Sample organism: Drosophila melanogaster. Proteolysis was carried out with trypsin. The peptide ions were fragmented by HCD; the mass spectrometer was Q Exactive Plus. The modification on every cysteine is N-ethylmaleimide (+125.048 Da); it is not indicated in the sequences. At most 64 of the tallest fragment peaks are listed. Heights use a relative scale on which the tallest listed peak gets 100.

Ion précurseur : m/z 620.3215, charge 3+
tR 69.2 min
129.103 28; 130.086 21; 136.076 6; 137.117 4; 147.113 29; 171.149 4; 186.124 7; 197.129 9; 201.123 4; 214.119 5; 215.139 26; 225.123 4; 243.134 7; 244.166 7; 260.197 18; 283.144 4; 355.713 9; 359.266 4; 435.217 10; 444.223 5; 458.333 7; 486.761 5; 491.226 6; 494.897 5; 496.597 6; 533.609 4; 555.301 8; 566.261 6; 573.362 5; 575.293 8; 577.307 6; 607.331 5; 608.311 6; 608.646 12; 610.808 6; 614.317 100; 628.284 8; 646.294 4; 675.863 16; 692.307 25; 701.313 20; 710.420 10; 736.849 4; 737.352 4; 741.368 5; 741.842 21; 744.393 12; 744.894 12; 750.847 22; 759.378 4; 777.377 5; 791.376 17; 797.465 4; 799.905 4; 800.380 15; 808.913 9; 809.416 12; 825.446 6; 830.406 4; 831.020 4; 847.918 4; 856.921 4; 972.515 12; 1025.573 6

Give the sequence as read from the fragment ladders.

The neutral mass calculated from the precursor m/z 620.3215 and charge 3+ is 1857.943 Da.

Start at 19.018 (water plus a proton) and follow the y series from the C-terminus:
y1 147.113: +128.095 = K
y2 260.197: +113.084 = L/I
y3 359.266: +99.069 = V
y4 458.333: +99.067 = V
y5 573.362: +115.029 = D
y6 710.420: +137.058 = H
y7 825.446: +115.026 = D
y8 972.515: +147.069 = F
From the last y ion up to MH+: 886.43 = a gap, not read here

b series, N-terminal end first, starting from the mass of a proton (1.007):
b2 243.134: +242.127 = a gap consistent with E + L/I, or K + N
b? 646.294: +403.160 = a gap, not read here
b? 759.378: +113.084 = L/I

The complement of y 972.515 lies 128.06 from b 759.378: Q

From these steps alone: <242.127><403.160>LQFDHDVVLK. L stands for leucine or isoleucine, which have the same mass.

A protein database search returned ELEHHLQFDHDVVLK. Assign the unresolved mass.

242.127: EL, 242.127 by calculation
403.160: EHH, 403.160 by calculation
The whole peptide comes to 1857.937 Da, against 1857.943 measured.

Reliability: confident, 99%
Assignments:
y1	147.113
y2	260.197
y3	359.266
y4	458.333
y5	573.362
y6	710.420
y6^2	355.713
y7	825.446
y8	972.515
y8^2	486.761
y10^2	607.331
y11^2	675.863
y12^2	744.393
y12^3	496.597
y13^2	808.913
y14^3	577.307
b2	243.134
b5	646.294
b6	759.378
b7^2	444.223
b11^2	701.313
b12^2	750.847
b13^2	800.380
b14^2	856.921
y1-H2O	129.103
y1-NH3	130.086
y13-H2O^2	799.905
b2-H2O	225.123
b4-H2O	491.226
b5-H2O	628.284
b6-H2O	741.368
b7-H2O^2	435.217
b9-H2O^2	566.261
b11-H2O^2	692.307
b12-H2O^2	741.842
b13-H2O^2	791.376
b14-H2O^2	847.918
a2	215.139
precursor-H2O^3	614.317
y12^2 13C	744.894
y13^2 13C	809.416